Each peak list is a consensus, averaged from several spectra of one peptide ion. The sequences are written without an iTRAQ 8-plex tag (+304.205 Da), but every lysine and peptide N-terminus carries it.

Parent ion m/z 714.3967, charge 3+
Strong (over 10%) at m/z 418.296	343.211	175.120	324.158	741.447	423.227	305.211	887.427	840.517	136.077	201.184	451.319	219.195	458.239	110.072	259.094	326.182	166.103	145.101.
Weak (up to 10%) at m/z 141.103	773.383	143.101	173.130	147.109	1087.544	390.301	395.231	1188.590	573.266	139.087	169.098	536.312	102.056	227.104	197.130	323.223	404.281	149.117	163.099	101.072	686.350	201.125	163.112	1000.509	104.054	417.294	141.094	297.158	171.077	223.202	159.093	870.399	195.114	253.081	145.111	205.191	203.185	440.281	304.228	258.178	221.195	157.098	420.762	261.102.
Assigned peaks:
y1 +R	175.120
y3 +PA	343.211
y4 +D	458.239
y5 +D	573.266
y6 +I	686.350
y7 +S	773.383
y8 +N	887.427
y9 +L	1000.509
y10 +S	1087.544
y11 +T	1188.590
b1 +I	418.296
b4 +PPE	741.447
b5 +V	840.517
y3-NH3	326.182
y8-NH3	870.399
a1	390.301
int PA-CO	141.103
int PA	169.098
int SL-CO	173.130
int PP	195.114
int SL	201.125
int PE	227.104
int PPE	324.158
int PPEV	423.227
int PPEVL	536.312
imm(E)	102.056
intact tag	305.211
Possible identities: {"IPPEVLTSLNSIDDPAR": "99%"}
Formula: C87[13C]7H157N24[15N]O31 | Calculated mass: 2140.1683 Da | Intensity explained: 64% | Bond coverage: 13 of 16 | Source protein: Lon protease (lon, P0A9M0) | Position in protein: 148-164 | Organism: Escherichia coli

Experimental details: Organism: Escherichia coli. The fragments were produced by HCD.